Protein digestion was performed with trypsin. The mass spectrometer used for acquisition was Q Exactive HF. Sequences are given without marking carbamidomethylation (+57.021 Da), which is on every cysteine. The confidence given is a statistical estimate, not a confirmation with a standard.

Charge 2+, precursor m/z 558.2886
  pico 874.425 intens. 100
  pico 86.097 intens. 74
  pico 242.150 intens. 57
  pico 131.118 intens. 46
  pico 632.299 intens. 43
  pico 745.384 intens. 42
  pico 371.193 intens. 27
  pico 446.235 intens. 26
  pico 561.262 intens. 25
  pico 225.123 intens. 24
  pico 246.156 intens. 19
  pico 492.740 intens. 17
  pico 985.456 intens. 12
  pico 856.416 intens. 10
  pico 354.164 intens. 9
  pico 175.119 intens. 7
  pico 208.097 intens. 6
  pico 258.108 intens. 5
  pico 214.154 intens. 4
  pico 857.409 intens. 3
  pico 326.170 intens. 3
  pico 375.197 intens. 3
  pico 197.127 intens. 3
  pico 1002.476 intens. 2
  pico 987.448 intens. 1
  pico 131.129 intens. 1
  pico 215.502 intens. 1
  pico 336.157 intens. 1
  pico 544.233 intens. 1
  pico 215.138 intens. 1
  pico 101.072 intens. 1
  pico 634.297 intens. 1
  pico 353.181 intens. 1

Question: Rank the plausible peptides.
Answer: LQELADAEAR - 99%

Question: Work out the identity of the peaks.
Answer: 874.43 is y(8)+; 86.10 is immonium L/I; 242.15 is b(2)+; 632.30 is y(6)+; 745.38 is y(7)+; 371.19 is b(3)+; 446.24 is y(4)+; 561.26 is y(5)+; 225.12 is b(2)-NH3+; 246.16 is y(2)+; 492.74 is y(9)-H2O++; 985.46 is y(9)-NH3+; 856.42 is y(8)-H2O+; 354.16 is b(3)-NH3+; 175.12 is y(1)+; 258.11 is internal QE; 214.15 is a(2)+; 375.20 is y(3)+; 1002.48 is y(9)+; 544.23 is y(5)-NH3+; 101.07 is immonium Q; 353.18 is b(3)-H2O+

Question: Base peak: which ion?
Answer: The m/z 874.425 peak is y(8)+, meaning the last 8 residues (ELADAEAR), charge 1+.